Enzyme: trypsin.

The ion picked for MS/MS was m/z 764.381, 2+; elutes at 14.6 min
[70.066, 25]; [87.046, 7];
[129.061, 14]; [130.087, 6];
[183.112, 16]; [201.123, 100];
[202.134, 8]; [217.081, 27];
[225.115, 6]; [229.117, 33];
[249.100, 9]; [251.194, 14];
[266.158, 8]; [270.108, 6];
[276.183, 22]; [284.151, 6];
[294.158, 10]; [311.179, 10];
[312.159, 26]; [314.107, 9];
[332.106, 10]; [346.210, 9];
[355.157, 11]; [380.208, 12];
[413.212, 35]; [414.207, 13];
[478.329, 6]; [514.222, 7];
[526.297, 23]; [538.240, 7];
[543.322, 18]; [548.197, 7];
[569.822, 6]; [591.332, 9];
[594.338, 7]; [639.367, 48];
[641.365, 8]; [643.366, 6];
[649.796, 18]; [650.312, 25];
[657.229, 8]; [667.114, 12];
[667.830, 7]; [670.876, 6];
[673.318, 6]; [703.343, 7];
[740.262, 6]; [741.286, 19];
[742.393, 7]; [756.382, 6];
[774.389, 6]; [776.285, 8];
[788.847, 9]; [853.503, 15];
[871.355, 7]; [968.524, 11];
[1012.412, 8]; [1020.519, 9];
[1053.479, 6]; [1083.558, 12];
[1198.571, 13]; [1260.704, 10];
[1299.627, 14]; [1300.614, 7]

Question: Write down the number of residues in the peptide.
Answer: Residue count: 13.

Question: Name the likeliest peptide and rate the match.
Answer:
#1 DLTDDDTLIIHEK	99%

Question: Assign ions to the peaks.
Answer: 130.087: y1-NH3+, 201.123: a2+, 217.081: int. TD, 229.117: b2+, 312.159: b3-H2O+, 332.106: int. TDD, 413.212: y3+, 526.297: y4+, 639.367: y5+, 650.312: y11++, 657.229: b6-H2O+, 776.285: b7+, 853.503: y7+, 871.355: b8-H2O+, 968.524: y8+, 1083.558: y9+, 1198.571: y10+, 1299.627: y11+, 1300.614: y11+ M+1